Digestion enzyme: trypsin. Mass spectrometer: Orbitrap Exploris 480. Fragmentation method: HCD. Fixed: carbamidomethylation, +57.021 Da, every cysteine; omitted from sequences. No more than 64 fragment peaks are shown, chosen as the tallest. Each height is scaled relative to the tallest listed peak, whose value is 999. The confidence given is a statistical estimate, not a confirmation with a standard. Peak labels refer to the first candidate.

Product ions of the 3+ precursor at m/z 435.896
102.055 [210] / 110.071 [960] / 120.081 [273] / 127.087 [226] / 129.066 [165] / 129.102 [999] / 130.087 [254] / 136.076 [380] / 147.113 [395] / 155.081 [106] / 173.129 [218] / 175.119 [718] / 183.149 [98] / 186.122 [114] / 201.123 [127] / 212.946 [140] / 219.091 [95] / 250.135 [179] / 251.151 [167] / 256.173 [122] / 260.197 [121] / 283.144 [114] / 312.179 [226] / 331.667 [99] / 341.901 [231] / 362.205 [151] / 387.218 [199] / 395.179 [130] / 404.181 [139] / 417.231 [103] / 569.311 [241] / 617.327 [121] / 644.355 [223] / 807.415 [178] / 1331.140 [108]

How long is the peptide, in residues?
12 amino acid residues.

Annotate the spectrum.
[(147.113, "y_1"), (362.205, "y_4"), (250.135, "y_5++"), (331.667, "y_6++"), (387.218, "b_3"), (644.355, "b_6"), (807.415, "b_7"), (129.102, "y_1-H2O"), (130.087, "y_1-NH3"), (186.122, "y_2-H2O"), (395.179, "y_8-NH3++"), (120.081, "b_2-NH3++"), (173.129, "int(IS-CO)"), (201.123, "int(IS)"), (110.071, "immonium H"), (136.076, "immonium Y")]

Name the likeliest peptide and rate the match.
RVMISGYHGTGK
Posterior probability: 99%

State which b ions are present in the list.
b3, b6 and b7.

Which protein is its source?
Cobaltochelatase subunit CobS (GGI64_003585, A0A7Z0E032, Rhizobium leguminosarum), residues 82 to 93 (not unique: other genes encoding it, 4).

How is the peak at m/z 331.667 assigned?
It is y_6++ at m/z 331.667: the last 6 residues (YHGTGK), charge 2+.